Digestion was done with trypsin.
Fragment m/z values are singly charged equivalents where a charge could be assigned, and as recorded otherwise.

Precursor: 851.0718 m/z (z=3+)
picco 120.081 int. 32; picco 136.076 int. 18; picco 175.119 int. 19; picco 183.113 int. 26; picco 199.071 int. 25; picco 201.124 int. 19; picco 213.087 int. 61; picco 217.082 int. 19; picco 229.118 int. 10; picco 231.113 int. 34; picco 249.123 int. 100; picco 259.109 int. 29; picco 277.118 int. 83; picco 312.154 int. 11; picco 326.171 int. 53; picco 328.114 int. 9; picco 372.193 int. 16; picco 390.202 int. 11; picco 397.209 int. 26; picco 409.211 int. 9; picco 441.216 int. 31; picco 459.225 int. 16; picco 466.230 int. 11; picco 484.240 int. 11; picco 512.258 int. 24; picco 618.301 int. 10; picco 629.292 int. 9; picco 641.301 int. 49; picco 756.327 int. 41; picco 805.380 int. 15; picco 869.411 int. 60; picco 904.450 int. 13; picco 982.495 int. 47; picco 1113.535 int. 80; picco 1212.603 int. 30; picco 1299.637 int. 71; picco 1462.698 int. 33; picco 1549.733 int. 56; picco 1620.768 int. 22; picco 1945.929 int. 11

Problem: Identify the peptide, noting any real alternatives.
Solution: EFLSEPDLASYSVMIIDEAHER
Confidence: 99%

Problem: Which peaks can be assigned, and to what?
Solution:
| m/z | ion |
|---|---|
| 175.119 | y1 |
| 441.216 | y3 |
| 512.258 | y4 |
| 641.301 | y5 |
| 756.327 | y6 |
| 869.411 | y7 |
| 982.495 | y8 |
| 1113.535 | y9 |
| 1212.603 | y10 |
| 1299.637 | y11 |
| 1462.698 | y12 |
| 1549.733 | y13 |
| 1620.768 | y14 |
| 1945.929 | y17 |
| 277.118 | b2 |
| 390.202 | b3 |
| 259.109 | b2-H2O |
| 372.193 | b3-H2O |
| 459.225 | b4-H2O |
| 249.123 | a2 |
| 183.113 | internal LS-H2O |
| 199.071 | internal SE-H2O |
| 201.124 | internal LS |
| 213.087 | internal PD |
| 217.082 | internal SE |
| 229.118 | internal DL |
| 326.171 | internal PDL |
| 397.209 | internal PDLA |
| 484.240 | internal PDLAS |
| 120.081 | imm F |
| 136.076 | imm Y |

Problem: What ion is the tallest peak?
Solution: What appears at m/z 249.123 is a2, namely the first 2 residues (EF), charge 1+, minus CO.

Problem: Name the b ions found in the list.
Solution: b2 and b3.

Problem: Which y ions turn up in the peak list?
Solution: y1, y3, y4, y5, y6, y7, y8, y9, y10, y11, y12, y13, y14 and y17.

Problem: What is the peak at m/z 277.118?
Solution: The signal at m/z 277.118 corresponds to b2, namely the first 2 residues (EF), charge 1+.